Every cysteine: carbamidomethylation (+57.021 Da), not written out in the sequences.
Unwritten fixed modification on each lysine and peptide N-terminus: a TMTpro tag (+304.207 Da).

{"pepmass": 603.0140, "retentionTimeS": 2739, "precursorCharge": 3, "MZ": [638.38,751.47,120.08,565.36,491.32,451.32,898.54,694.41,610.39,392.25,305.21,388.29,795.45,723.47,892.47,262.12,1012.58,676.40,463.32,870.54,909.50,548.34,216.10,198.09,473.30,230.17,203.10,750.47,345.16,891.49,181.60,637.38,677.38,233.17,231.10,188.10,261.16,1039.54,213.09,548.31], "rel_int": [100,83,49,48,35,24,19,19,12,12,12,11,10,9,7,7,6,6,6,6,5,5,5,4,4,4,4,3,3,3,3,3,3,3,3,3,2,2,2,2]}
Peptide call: SVFLFNTENK - 99%
Modifications: only the fixed ones; Precursor mass error: +1.6 ppm; Bonds covered: 9 of 9; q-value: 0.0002; Protein's organism: Mus musculus; Neutral mass: 1806.020 Da; Stretches of unproven order: none
Annotation: 120.08 -> immonium F, 188.10 -> int(NT-CO), 198.09 -> int(NT-H2O), 203.10 -> int(TE-CO), 213.09 -> int(TE-H2O), 216.10 -> int(NT), 231.10 -> int(TE), 233.17 -> int(FL-CO), 261.16 -> int(FL), 262.12 -> int(FN), 305.21 -> cleaved tag, 392.25 -> b1, 451.32 -> y1, 463.32 -> a2, 473.30 -> b2-H2O, 491.32 -> b2, 548.34 -> y2-NH3, 565.36 -> y2, 610.39 -> a3, 638.38 -> b3, 676.40 -> y3-H2O, 677.38 -> y3-NH3, 694.41 -> y3, 723.47 -> a4, 751.47 -> b4, 795.45 -> y4, 870.54 -> a5, 891.49 -> y5-H2O, 892.47 -> y5-NH3, 898.54 -> b5, 909.50 -> y5, 1012.58 -> b6, 1039.54 -> y6-NH3

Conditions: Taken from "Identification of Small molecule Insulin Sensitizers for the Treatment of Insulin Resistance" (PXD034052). Sampled organism(s): Mus musculus. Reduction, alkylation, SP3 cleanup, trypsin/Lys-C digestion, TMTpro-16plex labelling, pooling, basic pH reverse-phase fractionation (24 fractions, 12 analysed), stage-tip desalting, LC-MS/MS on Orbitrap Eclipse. The enzyme used for digestion was trypsin. Instrument: Orbitrap Eclipse; fragmentation: HCD.